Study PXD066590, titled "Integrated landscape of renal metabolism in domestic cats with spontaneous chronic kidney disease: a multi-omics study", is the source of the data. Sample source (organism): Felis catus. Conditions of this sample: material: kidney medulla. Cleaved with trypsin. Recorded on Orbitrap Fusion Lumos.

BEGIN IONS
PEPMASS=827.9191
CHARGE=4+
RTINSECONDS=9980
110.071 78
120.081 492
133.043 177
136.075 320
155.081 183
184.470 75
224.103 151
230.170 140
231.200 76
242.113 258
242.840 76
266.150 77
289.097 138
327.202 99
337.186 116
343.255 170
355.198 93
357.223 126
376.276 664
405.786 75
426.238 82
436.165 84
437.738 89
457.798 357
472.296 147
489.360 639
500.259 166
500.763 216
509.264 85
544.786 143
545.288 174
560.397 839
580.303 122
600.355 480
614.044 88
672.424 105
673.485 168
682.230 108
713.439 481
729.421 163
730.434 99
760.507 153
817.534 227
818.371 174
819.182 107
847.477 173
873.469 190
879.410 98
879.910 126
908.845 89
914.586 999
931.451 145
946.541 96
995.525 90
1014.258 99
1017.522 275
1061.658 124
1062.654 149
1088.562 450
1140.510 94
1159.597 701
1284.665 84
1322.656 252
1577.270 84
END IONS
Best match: [+229.1629]-IEQLC[+57.0215]SGAAYC[+57.0215]QFMDMLFPGSIALK[+229.1629] (confidence 99%)
Modifications: a TMT 6/10/11-plex tag on the N-terminus, carbamidomethylation on C5, carbamidomethylation on C11 and a TMT 6/10/11-plex tag on K25
Chemical formula: C142[13C]8H236N32[15N]2O41S4
Calculated monoisotopic mass: 3307.6519 Da
Share of listed intensity explained: 71%
Cleavages seen: 17 of 24
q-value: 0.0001
Protein match: End-binding protein 1 (MAPRE1, A0ABI7ZAR0)
Taxon: Felis catus
Measured neutral mass: 3307.647 Da
Order not shown by the fragments: S6-G7, C11-L17
Matched peaks: 120.081 imm. F, 133.043 imm. C(cam), 136.075 imm. Y, 155.081 int(PG), 224.103 int(PGS-H2O), 230.170 cleaved tag, 242.113 int(PGS), 289.097 int(C[+57.0215]Q), 343.255 b1, 355.198 int(PGSI), 376.276 y1, 436.165 int(C[+57.0215]QF), 457.798 y7^2+, 472.296 b2, 489.360 y2, 560.397 y3, 600.355 b3, 673.485 y4, 713.439 b4, 760.507 y5, 817.534 y6, 873.469 b5, 914.586 y7, 1017.522 b7, 1061.658 y8, 1062.654 y8 isotope, 1088.562 b8, 1159.597 b9, 1322.656 b10